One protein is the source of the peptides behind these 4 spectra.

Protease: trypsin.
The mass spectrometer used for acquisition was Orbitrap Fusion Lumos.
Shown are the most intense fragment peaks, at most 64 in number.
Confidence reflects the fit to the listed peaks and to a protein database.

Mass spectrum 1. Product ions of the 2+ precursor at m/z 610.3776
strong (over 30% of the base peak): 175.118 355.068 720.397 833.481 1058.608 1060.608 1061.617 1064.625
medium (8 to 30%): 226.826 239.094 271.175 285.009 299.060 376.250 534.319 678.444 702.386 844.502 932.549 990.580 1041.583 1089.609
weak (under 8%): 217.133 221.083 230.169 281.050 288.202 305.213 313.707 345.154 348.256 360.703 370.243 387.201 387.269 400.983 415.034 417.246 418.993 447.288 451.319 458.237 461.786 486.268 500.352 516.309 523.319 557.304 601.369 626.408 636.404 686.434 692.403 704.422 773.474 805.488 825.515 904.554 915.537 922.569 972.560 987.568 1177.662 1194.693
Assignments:
mz,ion
720.397,b4
833.481,b5
175.118,y1
932.549,b6
534.319,b3
271.175,y2-NH3
376.250,b1
844.502,y7
702.386,b4-H2O
447.288,b2
692.403,a4
370.243,y3-NH3
288.202,y2
805.488,a5
387.269,y3
516.309,b3-H2O
686.434,y5
458.237,int ASWL
305.213,cleaved tag
387.201,int SWL
348.256,a1
345.154,int ASW
601.369,p-H2O^2+
486.268,int SWLV
500.352,y4
904.554,a6
What it could be:
1) [+304.2071]-AASWLVLR (confident)

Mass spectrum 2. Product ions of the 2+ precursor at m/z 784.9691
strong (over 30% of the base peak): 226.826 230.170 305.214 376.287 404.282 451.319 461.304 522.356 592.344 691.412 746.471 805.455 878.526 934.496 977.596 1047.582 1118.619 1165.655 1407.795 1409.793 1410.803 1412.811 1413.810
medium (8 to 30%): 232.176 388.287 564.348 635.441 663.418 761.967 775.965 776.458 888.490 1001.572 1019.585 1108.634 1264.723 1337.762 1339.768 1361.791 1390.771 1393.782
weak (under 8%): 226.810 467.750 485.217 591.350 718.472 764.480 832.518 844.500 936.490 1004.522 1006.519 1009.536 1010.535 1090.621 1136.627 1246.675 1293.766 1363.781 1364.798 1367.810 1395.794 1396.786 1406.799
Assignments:
mz,ion
404.282,b1
451.319,y1
1165.655,y8
592.344,b3
691.412,b4
878.526,y5
522.356,y2
1118.619,b8
376.287,a1
805.455,b5
461.304,b2
305.214,cleaved tag
1047.582,b7
934.496,b6
977.596,y6
746.471,y4-H2O
564.348,a3
635.441,y3
776.458,p-NH3^2+
663.418,a4
1108.634,y7
775.965,p-H2O^2+
1019.585,a7
764.480,y4
1090.621,y7-H2O
What it could be:
1) [+304.2071]-VGMVNT[+27.9949]LAK[+304.2071] (fairly confident)

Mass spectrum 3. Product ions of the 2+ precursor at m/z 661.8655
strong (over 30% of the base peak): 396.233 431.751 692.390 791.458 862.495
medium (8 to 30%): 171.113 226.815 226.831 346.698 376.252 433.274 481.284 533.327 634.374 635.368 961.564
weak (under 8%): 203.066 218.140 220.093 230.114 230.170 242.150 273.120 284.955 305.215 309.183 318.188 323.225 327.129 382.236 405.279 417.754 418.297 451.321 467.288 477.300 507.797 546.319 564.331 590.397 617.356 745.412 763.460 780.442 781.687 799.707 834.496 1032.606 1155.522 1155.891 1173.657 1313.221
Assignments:
mz,ion
692.390,b5
862.495,b7
791.458,b6
635.368,b4
961.564,b8
171.113,int VA
376.252,b1
242.150,int AVA
763.460,a6
564.331,b3
305.215,cleaved tag
477.300,b2
1032.606,b9
617.356,b4-H2O
546.319,b3-H2O
203.066,y2-NH3
220.093,y2
273.120,y3-H2O
834.496,a7
230.114,int AAS
What it could be:
1) [+304.2071]-ATSAGVAVAASN (confident)

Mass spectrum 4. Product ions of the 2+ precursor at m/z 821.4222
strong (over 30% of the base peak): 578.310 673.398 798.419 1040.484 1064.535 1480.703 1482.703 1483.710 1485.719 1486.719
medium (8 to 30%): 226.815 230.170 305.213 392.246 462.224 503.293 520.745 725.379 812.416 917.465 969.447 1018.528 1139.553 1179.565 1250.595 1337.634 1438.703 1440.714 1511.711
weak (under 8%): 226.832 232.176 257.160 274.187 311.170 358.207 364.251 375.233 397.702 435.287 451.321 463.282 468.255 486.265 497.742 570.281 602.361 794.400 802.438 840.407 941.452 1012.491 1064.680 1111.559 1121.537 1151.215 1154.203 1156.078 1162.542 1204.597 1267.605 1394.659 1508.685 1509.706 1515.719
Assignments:
mz,ion
1064.535,y9
673.398,y6
1040.484,b7
578.310,b3
969.447,b6
1139.553,b8
392.246,b1
1250.595,y11
812.416,p-H2O^2+
1179.565,y10
917.465,y8
725.379,b4
305.213,cleaved tag
503.293,y4
1267.605,b9
463.282,b2
375.233,y3
941.452,a6
486.265,y4-NH3
274.187,y2
840.407,b5
358.207,y3-NH3
1012.491,a7
802.438,y7
602.361,y5
364.251,a1
1162.542,y10-NH3
1121.537,b8-H2O
257.160,y2-NH3
435.287,a2
1111.559,a8
What it could be:
1) [+304.2071]-SADFS[+27.9949]EAVQTVR (fairly confident)

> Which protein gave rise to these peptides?
Major outer membrane protein (Bd0427, Q6MQN4).

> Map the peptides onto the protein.
SADFSEAVQTVR (90-101), ATSAGVAVAASN (150-161), VGMVNTLAK (234-242), AASWLVLR (278-285).

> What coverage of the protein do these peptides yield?
41 of the 353 residues, or 12%.